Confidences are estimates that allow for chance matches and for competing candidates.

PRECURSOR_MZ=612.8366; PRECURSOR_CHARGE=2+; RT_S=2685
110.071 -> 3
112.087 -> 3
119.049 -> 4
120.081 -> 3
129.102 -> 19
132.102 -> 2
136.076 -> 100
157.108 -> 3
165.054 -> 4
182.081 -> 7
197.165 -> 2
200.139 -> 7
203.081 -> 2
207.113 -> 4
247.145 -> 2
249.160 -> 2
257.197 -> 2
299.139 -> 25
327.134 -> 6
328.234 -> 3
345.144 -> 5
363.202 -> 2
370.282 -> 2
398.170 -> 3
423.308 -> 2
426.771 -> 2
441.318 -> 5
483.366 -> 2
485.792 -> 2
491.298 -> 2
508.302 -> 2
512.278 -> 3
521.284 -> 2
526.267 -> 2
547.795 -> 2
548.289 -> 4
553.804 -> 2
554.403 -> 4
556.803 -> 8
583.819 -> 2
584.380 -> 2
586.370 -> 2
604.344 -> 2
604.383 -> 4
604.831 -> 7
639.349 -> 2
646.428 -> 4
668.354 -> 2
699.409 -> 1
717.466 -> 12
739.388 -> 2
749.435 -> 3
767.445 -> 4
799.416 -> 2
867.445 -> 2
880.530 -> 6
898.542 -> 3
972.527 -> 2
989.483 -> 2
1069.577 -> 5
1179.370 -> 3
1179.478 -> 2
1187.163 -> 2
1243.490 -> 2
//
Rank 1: YYAKKILYY
Confidence: 99%
Molecular formula: C63H89N11O14
Calculated mass: 1223.6590 Da
Mass error: -0.3 ppm
Backbone bonds with an ion: 6 of 8
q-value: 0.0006
Taxon: Homo sapiens
Residues whose order the peaks leave open: K5-I6
Peak assignments: 136.076 [Imm-Y]; 299.139 [a2]; 200.139 [int(AK)]; 182.081 [y1]; 327.134 [b2]; 880.530 [b7]; 441.318 [int(AKKI)]; 345.144 [y2]; 767.445 [b6]; 898.542 [y7]; 398.170 [b3]; 328.234 [int(AKK)]; 749.435 [b6-H2O]; 257.197 [int(KK)]; 491.298 [int(YAKK)]; 370.282 [int(KKI)]; 483.366 [int(KKIL)]; 526.267 [b4]; 363.202 [int(YAK)]; 699.409 [y5]
Probably mixed in: RPWEVAQRAL, charge 2, m/z 613.34; its peaks: 132.102 [y1]; 668.354 [b5]; 739.388 [b6]; 867.445 [b7]; 972.527 [y8]; 1069.577 [y9]

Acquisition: The sample is from Homo sapiens. Experimental condition: material: lung tumor tissue; clinical group: non-small cell lung carcinoma; extract: MHC class I immunoprecipitation (W6/32), eluted peptides. These are peptides measured without any protease digest. Spectra from orbitrap.